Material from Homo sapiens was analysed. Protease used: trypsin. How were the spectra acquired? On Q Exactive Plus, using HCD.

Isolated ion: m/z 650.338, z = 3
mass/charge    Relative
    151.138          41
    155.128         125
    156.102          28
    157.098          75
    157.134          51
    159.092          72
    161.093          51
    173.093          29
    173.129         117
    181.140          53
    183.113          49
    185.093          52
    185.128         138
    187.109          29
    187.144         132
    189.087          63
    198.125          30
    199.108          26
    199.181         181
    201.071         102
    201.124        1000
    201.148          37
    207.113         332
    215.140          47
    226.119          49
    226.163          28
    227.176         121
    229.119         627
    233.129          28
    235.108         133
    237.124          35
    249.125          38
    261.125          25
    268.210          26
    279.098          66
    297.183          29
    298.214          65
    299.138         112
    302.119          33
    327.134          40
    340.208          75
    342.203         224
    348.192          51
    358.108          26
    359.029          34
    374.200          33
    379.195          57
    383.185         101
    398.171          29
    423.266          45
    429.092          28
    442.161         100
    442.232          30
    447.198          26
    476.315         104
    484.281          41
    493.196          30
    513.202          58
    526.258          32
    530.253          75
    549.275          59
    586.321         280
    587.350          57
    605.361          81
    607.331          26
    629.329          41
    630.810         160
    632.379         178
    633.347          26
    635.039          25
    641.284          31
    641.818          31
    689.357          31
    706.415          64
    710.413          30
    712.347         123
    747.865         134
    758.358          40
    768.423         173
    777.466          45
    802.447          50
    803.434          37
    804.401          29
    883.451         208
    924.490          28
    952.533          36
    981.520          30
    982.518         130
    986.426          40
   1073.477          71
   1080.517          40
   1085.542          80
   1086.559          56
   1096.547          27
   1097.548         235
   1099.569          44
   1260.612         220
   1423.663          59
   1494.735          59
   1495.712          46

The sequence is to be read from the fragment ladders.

Converting the precursor at m/z 650.338 (3+) to neutral mass gives 1947.992 Da.

Beginning at water plus a proton (19.018), read the y ions from the C-terminus:
y1 155.128: +136.110 = K(+8.01)
y2 226.163: +71.035 = A
y3 340.208: +114.045 = N
y4 476.315: +136.107 = K(+8.01)
y5 605.361: +129.046 = E
y6 768.423: +163.062 = Y
y7 883.451: +115.028 = D
y8 982.518: +99.067 = V
y9 1097.548: +115.030 = D
y10 1260.612: +163.064 = Y
y11 1423.663: +163.051 = Y
Delta (MH+ - last y): 525.34 = a stretch that the mass alone does not identify

b ladder, starting at 1.007 for a proton, read from the N-terminus:
b2 229.119: +228.112 = perhaps D + L/I, or E + V, or M + P (order unknown)
b3 342.203: +113.084 = L/I

b 342.203 plus y 1423.663 differs from the neutral mass plus two protons by 184.14 = perhaps A + L/I (order unknown)

These singly charged ions give only part of the sequence: <gap 228.112>L<gap 184.14>YYDVDYEK(+8)NAK(+8). Leu and Ile weigh the same, so both are written L.

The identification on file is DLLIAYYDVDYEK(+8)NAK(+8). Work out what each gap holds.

228.112 = DL (calculated 228.111)
184.14 = IA (calculated 184.121)
The whole peptide comes to 1947.980 Da, against 1947.992 measured.

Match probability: 99%
What each peak is: y(1) 155.128; internal-IA-CO 157.134; internal-IA 185.128; internal-LL-CO 199.181; a(2) 201.124; internal-AY-CO 207.113; y(2) 226.163; internal-LL 227.176; b(2) 229.119; internal-AY 235.108; internal-YD 279.098; internal-LIA 298.214; internal-YY-CO 299.138; internal-YY 327.134; y(3) 340.208; b(3) 342.203; internal-IAY 348.192; internal-AYY 398.171; internal-YYD 442.161; y(7)²⁺ 442.232; y(4) 476.315; internal-YDVD 493.196; internal-AYYD 513.202; y(9)²⁺ 549.275; y(5)-H2O 587.350; y(5) 605.361; y(10)²⁺ 630.810; y(11)²⁺ 712.347; y(12)²⁺ 747.865; y(6) 768.423; y(13)²⁺ 804.401; y(7) 883.451; y(8) 982.518; y(9)-NH3 1080.517; y(9) 1097.548; y(10) 1260.612; y(11) 1423.663